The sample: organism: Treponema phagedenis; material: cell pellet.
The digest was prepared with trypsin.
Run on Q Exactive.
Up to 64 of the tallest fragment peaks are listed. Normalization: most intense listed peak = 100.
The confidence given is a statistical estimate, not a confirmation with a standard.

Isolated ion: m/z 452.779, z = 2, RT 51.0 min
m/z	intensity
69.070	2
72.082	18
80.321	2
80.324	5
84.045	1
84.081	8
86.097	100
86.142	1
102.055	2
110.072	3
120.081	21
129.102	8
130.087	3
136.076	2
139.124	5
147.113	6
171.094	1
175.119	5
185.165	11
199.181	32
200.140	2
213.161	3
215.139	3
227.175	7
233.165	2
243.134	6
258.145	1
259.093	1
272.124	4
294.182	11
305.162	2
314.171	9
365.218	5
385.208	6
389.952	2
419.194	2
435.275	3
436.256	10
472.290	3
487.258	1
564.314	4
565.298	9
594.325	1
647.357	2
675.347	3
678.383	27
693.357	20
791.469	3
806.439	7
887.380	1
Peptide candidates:
#1 LIIEAAFK: 99%
Modified residues: none; Formula: C44H73N9O11; Intensity explained: 71%; Cleavages seen: 7 of 7; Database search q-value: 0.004; Neutral mass: 903.543 Da; Stretches of unproven order: none
Peak identities:
m/z 86.097: imm. L/I
m/z 199.181: a2
m/z 678.383: y6
m/z 120.081: imm. F
m/z 294.182: y2
m/z 436.256: y4
m/z 314.171: internal IEA
m/z 565.298: y5
m/z 84.081: imm. K-NH3
m/z 129.102: y1-H2O
m/z 227.175: b2
m/z 243.134: internal IE
m/z 147.113: y1
m/z 385.208: internal IEAA
m/z 365.218: y3
m/z 272.124: internal EAA
m/z 215.139: internal IE-CO
m/z 130.087: y1-NH3
m/z 791.469: y7
m/z 419.194: internal EAAF
m/z 102.055: imm. E
m/z 84.045: imm. E-H2O